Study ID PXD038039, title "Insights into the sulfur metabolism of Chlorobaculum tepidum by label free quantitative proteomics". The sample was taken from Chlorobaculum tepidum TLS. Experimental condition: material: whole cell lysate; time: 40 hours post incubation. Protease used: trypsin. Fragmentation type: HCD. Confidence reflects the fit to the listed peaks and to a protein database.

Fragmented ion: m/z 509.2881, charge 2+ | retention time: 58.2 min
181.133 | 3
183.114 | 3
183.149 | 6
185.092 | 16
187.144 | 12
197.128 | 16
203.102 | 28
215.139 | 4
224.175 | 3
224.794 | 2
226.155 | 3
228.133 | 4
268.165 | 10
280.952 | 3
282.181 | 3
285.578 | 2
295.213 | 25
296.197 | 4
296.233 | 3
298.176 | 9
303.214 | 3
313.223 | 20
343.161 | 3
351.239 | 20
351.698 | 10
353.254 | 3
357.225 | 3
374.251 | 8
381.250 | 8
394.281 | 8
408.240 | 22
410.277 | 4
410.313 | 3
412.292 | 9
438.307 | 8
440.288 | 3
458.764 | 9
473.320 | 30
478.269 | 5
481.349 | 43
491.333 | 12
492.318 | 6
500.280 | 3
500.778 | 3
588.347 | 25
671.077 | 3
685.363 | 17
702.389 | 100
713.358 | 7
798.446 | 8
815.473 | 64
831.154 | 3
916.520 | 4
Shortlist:
1. TTINDVAKR, probability 99%
PTMs: none | Chemical formula: C42H76N14O15 | Calculated mass: 1016.5615 Da | Intensity explained: 63% | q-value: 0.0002 | Protein match: Magnesium-chelatase 38 kDa subunit (bchI, Q93SW1) | Position in protein: 252-260 | Observed mass: 1016.562 Da | Termini: one end was not made by the enzyme
Peak assignments:
| m/z | ion |
|---|---|
| 185.092 | b2-H2O |
| 187.144 | int. TI-CO |
| 197.128 | int. TI-H2O |
| 203.102 | b2 |
| 215.139 | int. TI |
| 228.133 | int. IN |
| 298.176 | b3-H2O |
| 303.214 | y2 |
| 343.161 | int. IND |
| 351.698 | y6²⁺ |
| 357.225 | y3-NH3 |
| 374.251 | y3 |
| 408.240 | y7²⁺ |
| 458.764 | y8²⁺ |
| 473.320 | y4 |
| 500.280 | p-H2O²⁺ |
| 500.778 | p-NH3²⁺ |
| 588.347 | y5 |
| 685.363 | y6-NH3 |
| 702.389 | y6 |
| 798.446 | y7-NH3 |
| 815.473 | y7 |
| 916.520 | y8 |